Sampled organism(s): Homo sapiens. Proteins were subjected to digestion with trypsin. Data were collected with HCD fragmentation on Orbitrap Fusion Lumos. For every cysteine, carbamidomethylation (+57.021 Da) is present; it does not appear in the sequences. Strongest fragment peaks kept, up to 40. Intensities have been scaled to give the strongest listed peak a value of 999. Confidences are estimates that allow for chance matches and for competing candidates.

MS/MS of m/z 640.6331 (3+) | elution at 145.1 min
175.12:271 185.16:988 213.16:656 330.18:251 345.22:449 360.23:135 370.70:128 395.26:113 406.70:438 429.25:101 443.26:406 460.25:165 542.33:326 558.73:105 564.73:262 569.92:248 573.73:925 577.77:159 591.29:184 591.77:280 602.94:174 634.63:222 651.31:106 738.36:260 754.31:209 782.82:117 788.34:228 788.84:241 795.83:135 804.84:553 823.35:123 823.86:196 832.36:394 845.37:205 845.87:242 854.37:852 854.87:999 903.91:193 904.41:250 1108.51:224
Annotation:
175.12,y1
345.22,y3
460.25,y4
591.29,y5
738.36,y6
1108.51,y10
754.31,y13^2
804.84,y14^2
854.37,y15^2
569.92,y15^3
903.91,y16^2
602.94,y16^3
213.16,b2
795.83,y14-H2O^2
845.37,y15-H2O^2
395.26,b4-H2O
542.33,b5-H2O
185.16,a2
634.63,parent-H2O^3
845.87,y15-H2O^2+i
854.87,y15^2+i
904.41,y16^2+i
Candidates, best first: {"LVVTFVDPSGEFMDAVR + a calcium ion in place of two protons (+37.947 Da) (site open)": 0.90}
Protein match: Cartilage intermediate layer protein 2 (CILP2, Q8IUL8)
Taxon: Homo sapiens
Neutral mass: 1918.877 Da